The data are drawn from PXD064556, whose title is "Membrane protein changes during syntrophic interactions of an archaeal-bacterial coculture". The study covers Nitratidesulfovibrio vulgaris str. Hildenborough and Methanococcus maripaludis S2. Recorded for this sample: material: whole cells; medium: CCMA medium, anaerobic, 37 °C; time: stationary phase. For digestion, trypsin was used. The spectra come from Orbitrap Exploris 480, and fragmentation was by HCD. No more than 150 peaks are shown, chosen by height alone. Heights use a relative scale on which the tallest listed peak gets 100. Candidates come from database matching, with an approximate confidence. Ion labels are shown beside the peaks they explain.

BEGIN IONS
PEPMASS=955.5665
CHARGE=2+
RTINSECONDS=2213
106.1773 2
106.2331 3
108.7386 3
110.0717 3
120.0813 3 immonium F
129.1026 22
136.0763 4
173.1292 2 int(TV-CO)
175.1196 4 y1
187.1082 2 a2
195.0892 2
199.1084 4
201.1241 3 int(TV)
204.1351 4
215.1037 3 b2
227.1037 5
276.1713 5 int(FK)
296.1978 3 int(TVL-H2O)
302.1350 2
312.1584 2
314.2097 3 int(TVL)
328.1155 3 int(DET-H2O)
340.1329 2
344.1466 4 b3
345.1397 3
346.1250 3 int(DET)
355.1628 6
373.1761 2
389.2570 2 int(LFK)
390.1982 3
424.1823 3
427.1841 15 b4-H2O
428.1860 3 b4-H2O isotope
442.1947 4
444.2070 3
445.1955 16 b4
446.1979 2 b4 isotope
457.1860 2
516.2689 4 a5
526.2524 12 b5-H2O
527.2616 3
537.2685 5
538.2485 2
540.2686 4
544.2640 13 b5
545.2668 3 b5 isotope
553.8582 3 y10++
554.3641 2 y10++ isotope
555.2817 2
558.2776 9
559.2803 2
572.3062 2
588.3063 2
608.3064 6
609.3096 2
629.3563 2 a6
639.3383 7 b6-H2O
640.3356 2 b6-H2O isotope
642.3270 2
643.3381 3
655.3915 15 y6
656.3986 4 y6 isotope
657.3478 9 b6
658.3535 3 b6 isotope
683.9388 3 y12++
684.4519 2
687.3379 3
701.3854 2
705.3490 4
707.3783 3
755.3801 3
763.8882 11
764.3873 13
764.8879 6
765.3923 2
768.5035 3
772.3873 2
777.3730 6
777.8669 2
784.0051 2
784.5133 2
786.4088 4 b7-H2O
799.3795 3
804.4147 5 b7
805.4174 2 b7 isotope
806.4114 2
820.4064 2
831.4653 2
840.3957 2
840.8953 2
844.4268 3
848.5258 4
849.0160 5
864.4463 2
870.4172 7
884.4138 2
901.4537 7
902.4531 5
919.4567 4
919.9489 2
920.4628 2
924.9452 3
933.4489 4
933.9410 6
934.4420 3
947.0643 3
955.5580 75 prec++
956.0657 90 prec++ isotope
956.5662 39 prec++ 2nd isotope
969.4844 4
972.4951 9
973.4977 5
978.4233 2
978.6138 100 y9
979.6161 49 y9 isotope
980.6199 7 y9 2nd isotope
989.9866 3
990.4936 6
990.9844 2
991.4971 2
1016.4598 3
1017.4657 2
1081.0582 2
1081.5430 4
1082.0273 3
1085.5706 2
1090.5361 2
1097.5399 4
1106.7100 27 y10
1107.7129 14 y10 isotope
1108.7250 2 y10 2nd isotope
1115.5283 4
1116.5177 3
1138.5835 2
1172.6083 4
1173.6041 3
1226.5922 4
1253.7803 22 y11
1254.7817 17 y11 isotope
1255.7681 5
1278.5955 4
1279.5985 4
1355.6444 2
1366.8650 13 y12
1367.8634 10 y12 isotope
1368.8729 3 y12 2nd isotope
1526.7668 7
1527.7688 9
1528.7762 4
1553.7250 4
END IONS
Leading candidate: VDETVLFKPLLPAQIAR 0.99
Modified residues: none | Precursor error: +7.7 ppm | Matched intensity: 63% | Bonds covered: 9 of 16 | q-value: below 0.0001 | From protein: Chaperone protein ClpB (clpB, Q72AW6) | Observed mass: 1909.118 Da
Probable second peptide in the scan: VSDAAKAEEDVYKTGDSVLISIPEQSIAGHVAFGEGK (4+), giving y2 204.1351, b3 302.1350, b4 373.1761, y4 390.1982, y5 537.2685, b6 572.3062, y6 608.3064, y7 707.3783, b8 772.3873, y9 901.4537, y10 972.4951, b10 1016.4598, b11 1115.5283, y12 1172.6083, b12 1278.5955, y15 1526.7668